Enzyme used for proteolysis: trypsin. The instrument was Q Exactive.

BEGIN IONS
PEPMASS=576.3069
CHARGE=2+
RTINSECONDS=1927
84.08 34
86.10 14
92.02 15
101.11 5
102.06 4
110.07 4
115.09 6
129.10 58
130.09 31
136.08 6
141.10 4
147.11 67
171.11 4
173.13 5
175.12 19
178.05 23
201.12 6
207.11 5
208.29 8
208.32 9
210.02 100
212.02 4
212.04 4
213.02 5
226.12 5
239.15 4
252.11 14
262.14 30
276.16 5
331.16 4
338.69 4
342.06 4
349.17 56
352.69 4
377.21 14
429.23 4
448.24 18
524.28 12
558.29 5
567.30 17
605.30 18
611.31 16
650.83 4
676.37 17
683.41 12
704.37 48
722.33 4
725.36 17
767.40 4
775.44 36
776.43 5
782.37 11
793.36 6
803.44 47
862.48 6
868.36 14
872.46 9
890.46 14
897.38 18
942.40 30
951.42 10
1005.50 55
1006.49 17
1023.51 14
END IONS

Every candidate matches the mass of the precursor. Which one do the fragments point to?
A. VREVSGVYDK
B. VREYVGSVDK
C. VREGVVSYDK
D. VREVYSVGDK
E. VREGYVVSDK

Selected: E, VREGYVVSDK.

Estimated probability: 99%
Peak identities:
- 147.11: y1+
- 262.14: y2+
- 349.17: y3+
- 448.24: y4+
- 605.30: b5+
- 704.37: b6+
- 352.69: b6++
- 803.44: b7+
- 890.46: b8+
- 1005.50: b9+
- 129.10: y1-H2O+
- 130.09: y1-NH3+
- 331.16: y3-H2O+
- 239.15: b2-NH3+
- 872.46: b8-H2O+
- 676.37: a6+
- 775.44: a7+
- 862.48: a8+
- 567.30: p-H2O++
- 84.08: immonium K-NH3
- 101.11: immonium K
- 102.06: immonium E
- 136.08: immonium Y